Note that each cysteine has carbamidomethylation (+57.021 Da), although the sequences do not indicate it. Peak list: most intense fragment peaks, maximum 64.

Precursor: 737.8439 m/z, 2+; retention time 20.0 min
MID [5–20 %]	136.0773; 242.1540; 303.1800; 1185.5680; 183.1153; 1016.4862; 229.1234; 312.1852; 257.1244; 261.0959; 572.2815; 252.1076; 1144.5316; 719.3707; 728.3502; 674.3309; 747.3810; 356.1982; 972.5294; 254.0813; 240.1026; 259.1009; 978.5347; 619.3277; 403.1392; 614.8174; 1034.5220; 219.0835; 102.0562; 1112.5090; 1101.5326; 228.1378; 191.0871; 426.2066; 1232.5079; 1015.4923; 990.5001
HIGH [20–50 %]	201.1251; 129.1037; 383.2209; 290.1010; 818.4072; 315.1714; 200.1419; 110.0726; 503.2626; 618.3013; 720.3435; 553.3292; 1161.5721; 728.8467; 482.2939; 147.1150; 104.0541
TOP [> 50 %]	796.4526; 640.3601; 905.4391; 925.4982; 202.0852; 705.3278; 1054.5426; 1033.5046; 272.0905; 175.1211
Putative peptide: DSSMEEGVSAVAHR (confidence 99%)
Modifications: none | Molecular formula: C58H95N19O24S | Theoretical neutral mass: 1473.6518 Da | Error: +14.5 ppm | Share of listed intensity explained: 40% | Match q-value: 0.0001 | Protein match: V-type proton ATPase 116 kDa subunit a 3 (TCIRG1, Q13488) | Residues the ladder does not order: D1-S3, G7-V8
Labelled peaks: E immonium 102.06; M immonium 104.05; H immonium 110.07; y1 175.12; internal-AVA 242.15; b3-18 272.09; b3 290.10; y2 312.19; internal-GVSA 315.17; y3 383.22; y4 482.29; y5 553.33; y6 640.36; y8 796.45; y9 925.50; y10 1054.54

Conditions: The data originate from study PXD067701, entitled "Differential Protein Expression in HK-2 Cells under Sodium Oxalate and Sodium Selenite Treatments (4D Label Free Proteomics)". The biological material was derived from Homo sapiens. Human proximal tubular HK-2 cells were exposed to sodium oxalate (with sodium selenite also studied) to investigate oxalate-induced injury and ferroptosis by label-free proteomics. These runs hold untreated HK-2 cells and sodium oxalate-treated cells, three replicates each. Experimental condition: strain: HK-2; material: cells; treatment: sodium oxalate. The proteins had been digested by trypsin. Fragment spectra were generated by HCD and measured on Q Exactive.